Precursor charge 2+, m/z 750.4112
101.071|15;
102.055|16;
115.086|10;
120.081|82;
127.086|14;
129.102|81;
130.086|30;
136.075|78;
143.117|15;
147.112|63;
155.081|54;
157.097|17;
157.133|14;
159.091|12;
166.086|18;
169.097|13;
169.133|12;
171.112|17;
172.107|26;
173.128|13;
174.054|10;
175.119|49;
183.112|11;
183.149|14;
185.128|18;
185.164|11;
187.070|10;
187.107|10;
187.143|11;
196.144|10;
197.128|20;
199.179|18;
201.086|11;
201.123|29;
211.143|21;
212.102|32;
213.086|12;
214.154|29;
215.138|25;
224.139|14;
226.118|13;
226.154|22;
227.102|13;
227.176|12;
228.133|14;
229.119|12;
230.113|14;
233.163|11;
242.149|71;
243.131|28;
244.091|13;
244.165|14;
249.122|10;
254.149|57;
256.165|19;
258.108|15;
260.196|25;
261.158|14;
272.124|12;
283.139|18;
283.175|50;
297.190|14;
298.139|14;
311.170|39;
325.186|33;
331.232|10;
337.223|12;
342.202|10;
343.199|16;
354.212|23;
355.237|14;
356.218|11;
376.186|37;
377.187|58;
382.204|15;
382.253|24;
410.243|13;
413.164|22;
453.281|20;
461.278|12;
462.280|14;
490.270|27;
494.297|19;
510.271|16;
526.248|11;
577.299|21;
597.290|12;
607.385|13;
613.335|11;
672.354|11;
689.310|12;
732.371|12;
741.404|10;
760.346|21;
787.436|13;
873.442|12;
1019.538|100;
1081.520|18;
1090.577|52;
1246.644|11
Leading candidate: VGPGVAPEADIYALK 0.50 / VGPGVAPEADLYALK 0.50
Observed mass: 1498.808 Da
Peaks accounted for (top candidate):
| m/z | ion |
|---|---|
| 102.055 | imm E |
| 129.102 | a2 |
| 130.086 | y1-NH3 |
| 136.075 | imm Y |
| 147.112 | y1 |
| 157.097 | b2 |
| 212.102 | int GPG |
| 226.154 | a3 |
| 228.133 | int GVA |
| 254.149 | b3 |
| 260.196 | y2 |
| 283.175 | a4 |
| 298.139 | int APE |
| 311.170 | b4 |
| 325.186 | int PGVA |
| 331.232 | y3 |
| 410.243 | b5 |
| 413.164 | int PEAD |
| 494.297 | y4 |
| 510.271 | y9++ |
| 526.248 | int PEADI |
| 607.385 | y5 |
| 672.354 | y13++ |
| 689.310 | int PEADIY |
| 741.404 | prec-H2O++ |
| 1019.538 | y9 |
| 1090.577 | y10 |
| 1246.644 | y12 |

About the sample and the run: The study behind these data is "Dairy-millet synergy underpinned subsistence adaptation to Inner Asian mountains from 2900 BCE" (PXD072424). Sample details: organism: Homo sapiens; material: dental calculus; extract: EDTA demineralization, FASP tryptic digest. Peptides were produced with trypsin as the protease. Instrument of acquisition: Q Exactive HF.